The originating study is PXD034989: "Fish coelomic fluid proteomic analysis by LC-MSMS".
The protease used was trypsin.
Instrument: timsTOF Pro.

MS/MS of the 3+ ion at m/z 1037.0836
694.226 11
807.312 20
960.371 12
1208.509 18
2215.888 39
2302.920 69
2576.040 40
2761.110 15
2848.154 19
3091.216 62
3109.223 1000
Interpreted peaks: 694.226 b6; 807.312 b7; 1208.509 y21^2; 2215.888 y19; 2302.920 y20; 2576.040 y22; 2761.110 y24; 2848.154 y25; 3109.223 prec
Best candidate: C(cam)TSGQC(cam)ISPSLVC(cam)NGDHDC(cam)EDGLDEQR
Est. probability: 60%
Alternatives: another sequence or form (40%)